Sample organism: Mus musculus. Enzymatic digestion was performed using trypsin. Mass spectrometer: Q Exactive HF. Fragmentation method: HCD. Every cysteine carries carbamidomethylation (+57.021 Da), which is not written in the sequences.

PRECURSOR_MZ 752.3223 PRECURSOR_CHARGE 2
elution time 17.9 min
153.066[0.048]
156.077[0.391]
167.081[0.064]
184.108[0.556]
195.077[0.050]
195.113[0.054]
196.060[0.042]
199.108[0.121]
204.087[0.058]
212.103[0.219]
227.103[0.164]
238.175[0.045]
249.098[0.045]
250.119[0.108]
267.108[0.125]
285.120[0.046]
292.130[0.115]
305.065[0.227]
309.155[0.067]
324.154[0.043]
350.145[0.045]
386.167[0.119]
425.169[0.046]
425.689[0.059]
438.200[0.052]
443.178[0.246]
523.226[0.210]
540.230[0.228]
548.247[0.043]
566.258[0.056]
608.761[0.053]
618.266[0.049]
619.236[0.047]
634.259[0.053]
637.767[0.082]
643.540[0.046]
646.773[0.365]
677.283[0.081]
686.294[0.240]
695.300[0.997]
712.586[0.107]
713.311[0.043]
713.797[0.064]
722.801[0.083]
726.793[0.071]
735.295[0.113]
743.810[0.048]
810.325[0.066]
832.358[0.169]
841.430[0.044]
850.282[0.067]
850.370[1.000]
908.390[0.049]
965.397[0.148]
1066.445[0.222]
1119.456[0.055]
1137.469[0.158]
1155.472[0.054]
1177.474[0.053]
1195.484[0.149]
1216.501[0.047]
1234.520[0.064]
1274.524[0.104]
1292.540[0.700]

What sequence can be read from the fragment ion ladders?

From precursor m/z 752.3223 and charge 2+, the neutral mass comes to 1502.630 Da.

y series | from C-terminus | start H2O + H+ (19.018):
y1 156.077: +137.059 = H
y2 285.120: +129.043 = E
y3 386.167: +101.047 = T
y4 523.226: +137.059 = H
y? 850.370: +327.144 = unidentified residues
y? 965.397: +115.027 = D
y? 1066.445: +101.048 = T
y? 1195.484: +129.039 = E
y? 1292.540: +97.056 = P
Mass difference, last y ion to MH+: 211.10 = a gap, perhaps N + P

b ions read from the N-terminal end; the starting point is a proton (1.007):
b2 212.103: +211.096 = a gap, perhaps N + P
b3 309.155: +97.052 = P
b4 438.200: +129.045 = E

From these steps alone: <gap 211.096>PETD<gap 327.144>HTEH.

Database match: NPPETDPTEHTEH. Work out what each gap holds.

Gap 211.096 -> NP (211.096)
Gap 327.144 -> PTE (327.143)
The whole peptide comes to 1502.627 Da, against 1502.630 measured.

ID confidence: confident, 99%
Peak annotations: 850.37 y7 | 695.30 y12^2+ | 1292.54 y11 | 184.11 a2 | 156.08 y1 | 646.77 y11^2+ | 443.18 int. PETD | 686.29 y12-18^2+ | 540.23 int. PPETD | 1066.45 y9 | 212.10 b2 | 523.23 y4 | 832.36 y7-18 | 227.10 int. PE | 1195.48 y10 | 965.40 y8 | 267.11 y2-18 | 199.11 int. PT | 386.17 y3 | 292.13 b3-17 | 1274.52 y11-18 | 637.77 y11-18^2+ | 309.16 b3 | 425.69 y7^2+ | 566.26 int. PTEHT | 195.11 int. PP | 634.26 y5-18 | 1177.47 y10-18 | 438.20 b4 | 195.08 b2-17 | 743.81 precursor-17^2+ | 285.12 y2 | 324.15 int. PPE